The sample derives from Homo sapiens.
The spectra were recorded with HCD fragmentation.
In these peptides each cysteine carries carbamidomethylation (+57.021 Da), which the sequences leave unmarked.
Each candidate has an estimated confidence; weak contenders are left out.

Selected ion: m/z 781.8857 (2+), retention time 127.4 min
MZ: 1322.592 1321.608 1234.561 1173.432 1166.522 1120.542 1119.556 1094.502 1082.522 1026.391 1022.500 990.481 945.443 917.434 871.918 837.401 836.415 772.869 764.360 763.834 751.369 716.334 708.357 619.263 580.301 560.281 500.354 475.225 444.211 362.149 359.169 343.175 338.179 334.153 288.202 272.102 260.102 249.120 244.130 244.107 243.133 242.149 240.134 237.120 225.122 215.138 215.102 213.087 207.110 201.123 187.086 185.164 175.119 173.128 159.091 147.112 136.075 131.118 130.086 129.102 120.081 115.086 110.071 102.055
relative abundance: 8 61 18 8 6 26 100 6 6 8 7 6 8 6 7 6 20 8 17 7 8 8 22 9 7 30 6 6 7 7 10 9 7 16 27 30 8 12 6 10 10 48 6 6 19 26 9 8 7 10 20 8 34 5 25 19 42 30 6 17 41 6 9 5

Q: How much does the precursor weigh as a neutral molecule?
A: From (m/z − 1.00728) × 2 we get 1561.757 Da.

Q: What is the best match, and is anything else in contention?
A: LQSDPWQQELYR - 99%

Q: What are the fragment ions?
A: y8 1119.556; y10 1321.608; b2 242.149; Y immonium 136.075; y1 175.119; y8²⁺ 560.281; int(EL-CO) 215.138; W immonium 159.091; y5 708.357; y6 836.415; b2-NH3 225.122; y9 1234.561; int(EL) 243.133; precursor-H2O²⁺ 772.869; y11-H2O²⁺ 716.334; int(DP) 213.087; b4 444.211; y7 1022.500; y2 338.179; y4 580.301; b9-H2O 1094.502; b7-H2O 837.401; E immonium 102.055

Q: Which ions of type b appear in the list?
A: b2 and b4.